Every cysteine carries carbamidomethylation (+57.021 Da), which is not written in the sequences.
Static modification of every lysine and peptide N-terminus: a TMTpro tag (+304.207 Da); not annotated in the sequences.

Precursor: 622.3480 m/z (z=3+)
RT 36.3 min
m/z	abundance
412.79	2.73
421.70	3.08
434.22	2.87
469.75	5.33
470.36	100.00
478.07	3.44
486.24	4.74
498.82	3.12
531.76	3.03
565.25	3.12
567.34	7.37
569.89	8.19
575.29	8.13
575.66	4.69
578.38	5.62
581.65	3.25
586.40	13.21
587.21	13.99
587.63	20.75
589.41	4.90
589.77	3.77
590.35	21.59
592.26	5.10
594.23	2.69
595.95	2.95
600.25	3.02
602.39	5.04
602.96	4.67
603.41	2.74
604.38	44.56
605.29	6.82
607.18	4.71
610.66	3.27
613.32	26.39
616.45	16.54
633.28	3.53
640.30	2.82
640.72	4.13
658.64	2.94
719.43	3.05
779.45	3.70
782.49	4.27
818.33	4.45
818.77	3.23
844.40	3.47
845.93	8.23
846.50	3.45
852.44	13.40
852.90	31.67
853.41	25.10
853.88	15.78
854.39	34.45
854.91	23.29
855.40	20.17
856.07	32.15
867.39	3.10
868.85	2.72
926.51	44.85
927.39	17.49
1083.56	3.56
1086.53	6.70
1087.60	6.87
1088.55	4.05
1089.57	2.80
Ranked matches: {"SKDGHVAQCVR": "99%"}
Modified residues: only the fixed ones
Molecular formula: C66[13C]14H135N21[15N]4O23S
Precursor mass error: -0.7 ppm
Identified fragments:
y3 434.22
y5 633.28
y8 926.51
b3(2+) 470.36
b5(2+) 567.34
b10(2+) 845.93
y7-NH3 852.44
precursor-H2O(3+) 616.45
y8 M+1 927.39

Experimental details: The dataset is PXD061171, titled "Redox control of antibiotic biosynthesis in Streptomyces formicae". The origin of the sample is Streptomyces formicae. The sample: material: whole-cell biomass; medium: SFM agar; time: 5 days growth. The proteins had been digested by trypsin. Acquisition: CID on Orbitrap Eclipse. Expect fragment mass errors of up to 0.5 m/z.